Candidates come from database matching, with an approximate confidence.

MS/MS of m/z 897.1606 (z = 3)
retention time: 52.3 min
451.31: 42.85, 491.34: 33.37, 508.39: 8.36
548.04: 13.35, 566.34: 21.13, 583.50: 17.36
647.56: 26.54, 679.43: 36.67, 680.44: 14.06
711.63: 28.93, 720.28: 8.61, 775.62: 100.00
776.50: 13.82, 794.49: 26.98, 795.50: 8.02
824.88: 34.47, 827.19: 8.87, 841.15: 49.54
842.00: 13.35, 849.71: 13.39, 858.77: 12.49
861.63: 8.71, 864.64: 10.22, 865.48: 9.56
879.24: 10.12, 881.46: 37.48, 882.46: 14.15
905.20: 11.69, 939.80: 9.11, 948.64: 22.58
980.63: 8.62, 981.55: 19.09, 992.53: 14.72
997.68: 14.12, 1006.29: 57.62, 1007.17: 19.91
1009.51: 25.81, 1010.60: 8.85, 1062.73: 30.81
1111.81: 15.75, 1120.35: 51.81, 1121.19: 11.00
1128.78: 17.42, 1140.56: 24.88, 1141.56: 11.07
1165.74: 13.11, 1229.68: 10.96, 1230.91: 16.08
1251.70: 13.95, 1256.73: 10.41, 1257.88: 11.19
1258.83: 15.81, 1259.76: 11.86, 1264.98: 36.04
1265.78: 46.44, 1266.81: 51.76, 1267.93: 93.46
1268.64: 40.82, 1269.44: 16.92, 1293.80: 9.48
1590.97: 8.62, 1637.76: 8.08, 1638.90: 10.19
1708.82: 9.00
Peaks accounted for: 451.31 y1+ | 566.34 y2+ | 679.43 y3+ | 794.49 y4+ | 881.46 y5+ | 1009.51 y6+ | 1140.56 y7+ | 1268.64 y8+ | 1708.82 y12+ | 1128.78 y14++ | 981.55 b3+ | 491.34 b3++ | 548.04 b4++ | 1165.74 b5+ | 583.50 b5++ | 1293.80 b6+ | 647.56 b6++ | 711.63 b7++ | 775.62 b8++ | 841.15 b9++ | 905.20 b10++ | 948.64 b11++ | 1006.29 b12++ | 1062.73 b13++ | 1120.35 b14++ | 992.53 y6-NH3+ | 1265.78 a6+ | 680.44 y3+ isotope | 795.50 y4+ isotope | 882.46 y5+ isotope | 1010.60 y6+ isotope | 1141.56 y7+ isotope | 1269.44 y8+ isotope
Suggested sequence: (+304.21)-EK(+304.21)DLAQQQMQSDLDK(+304.21)
Confidence: near certain, 99%
Theoretical neutral mass: 2688.4574 Da
Share of listed intensity explained: 63%
Cleavages seen: 13 of 14
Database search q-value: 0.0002
Taxon: Homo sapiens
Measured neutral mass: 2688.460 Da

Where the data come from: The sample material stems from Homo sapiens. The sample: material: retina (macular punch inferior to fovea); mixed in multiplex: post-mortem interval 12 h and 18 h, 7 donors; fraction: high pH fraction 24% acetonitrile. The peptides result from digestion with trypsin. Fragment spectra were generated by CID and measured on Orbitrap Eclipse. Fragment m/z values are accurate only to about 0.5.